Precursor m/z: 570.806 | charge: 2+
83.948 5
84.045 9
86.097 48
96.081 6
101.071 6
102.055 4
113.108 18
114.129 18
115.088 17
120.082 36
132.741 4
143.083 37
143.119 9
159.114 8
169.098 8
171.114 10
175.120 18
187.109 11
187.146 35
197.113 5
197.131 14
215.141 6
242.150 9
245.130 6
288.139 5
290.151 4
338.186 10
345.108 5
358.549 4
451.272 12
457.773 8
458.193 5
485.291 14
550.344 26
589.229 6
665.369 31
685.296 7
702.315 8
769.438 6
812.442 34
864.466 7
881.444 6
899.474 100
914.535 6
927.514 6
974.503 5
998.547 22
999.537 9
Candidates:
  AAVSFDVLYR (99%)
Modifications: none
Calculated mass: 1139.5975 Da
Bond coverage: 8 of 9
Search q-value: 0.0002
Labelled peaks:
- L/I immonium, 86.10
- a2+, 115.09
- F immonium, 120.08
- b2+, 143.08
- internal AV-CO, 143.12
- internal VS-CO, 159.11
- internal VS-H2O, 169.10
- internal AV, 171.11
- y1+, 175.12
- internal VS, 187.11
- b3+, 242.15
- y2+, 338.19
- y3+, 451.27
- y4+, 550.34
- y5+, 665.37
- y6+, 812.44
- y7+, 899.47
- y8+, 998.55

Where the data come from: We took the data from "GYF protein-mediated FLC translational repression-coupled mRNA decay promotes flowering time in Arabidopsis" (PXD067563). Sample species: Arabidopsis thaliana. GFP-Trap immunoprecipitation followed by mass spectrometry was used to identify proteins interacting with the GYF1 protein, which regulates FLC mRNA decay and translation and thereby flowering time in Arabidopsis. One-week-old gyf-1 seedlings complemented with pGYF1-GYF1-GFP were compared with wild-type seedlings lacking the GFP fusion, which served as a background control. Recorded for this sample: material: seedlings; time: 1 week old; genotype: wild type; treatment: GFP-Trap pull-down; extract: GFP-Trap immunoprecipitate, on-bead digest. Digestion was done with trypsin. For these measurements the instrument was Orbitrap Eclipse and fragmentation was done by HCD.